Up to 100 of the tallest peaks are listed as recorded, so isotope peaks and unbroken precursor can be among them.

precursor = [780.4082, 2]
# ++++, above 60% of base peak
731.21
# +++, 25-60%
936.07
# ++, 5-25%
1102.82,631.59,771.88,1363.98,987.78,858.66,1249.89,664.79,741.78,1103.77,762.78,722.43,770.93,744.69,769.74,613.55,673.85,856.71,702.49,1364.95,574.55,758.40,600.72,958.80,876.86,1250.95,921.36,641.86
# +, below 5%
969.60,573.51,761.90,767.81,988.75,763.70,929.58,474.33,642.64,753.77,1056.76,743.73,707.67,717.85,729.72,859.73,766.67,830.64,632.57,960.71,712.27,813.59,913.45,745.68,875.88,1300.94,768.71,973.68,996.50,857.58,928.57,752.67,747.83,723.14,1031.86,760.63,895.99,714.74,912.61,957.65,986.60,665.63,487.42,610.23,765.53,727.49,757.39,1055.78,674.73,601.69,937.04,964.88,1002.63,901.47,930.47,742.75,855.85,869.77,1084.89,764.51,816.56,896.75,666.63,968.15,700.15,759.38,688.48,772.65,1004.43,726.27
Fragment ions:
731.21,y13++
1102.82,y10+
631.59,y6+
771.88,precursor-H2O++
1363.98,y12+
987.78,y9+
858.66,y8+
1249.89,y11+
1103.77,y10+ iso1
744.69,y7+
613.55,y6-H2O+
702.49,b6+
1364.95,y12+ iso1
574.55,y5+
1250.95,y11+ iso1
573.51,b5+
988.75,y9+ iso1
929.58,b8+
1056.76,b10-NH3+
859.73,y8+ iso1
632.57,y6+ iso1
745.68,y7+ iso1
912.61,b8-NH3+
986.60,b9+
1055.78,b10-H2O+
930.47,b8+ iso1
816.56,b7+
Best hit: VPNFDENLGSLNLK, 99%
Modifications: none
Monoisotopic mass: 1558.7991 Da
Precursor mass error: +1.7 ppm
Cleavages seen: 9 of 13
Protein: NADP-dependent oxidoreductase domain-containing protein (SELMODRAFT_270369, D8QWD5)
Residues: 286-299
Organism: Selaginella moellendorffii
Measured neutral mass: 1558.802 Da

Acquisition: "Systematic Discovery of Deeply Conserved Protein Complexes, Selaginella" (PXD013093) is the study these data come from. Origin (species): Selaginella moellendorffii. Experimental condition: run type: fraction series; material: green tissue; extract: native protein extract, size exclusion chromatography; fraction: SEC fraction 26. Proteolysis: trypsin. The peptides were measured on Orbitrap Fusion Lumos. Expect fragment mass errors of up to 0.5 m/z.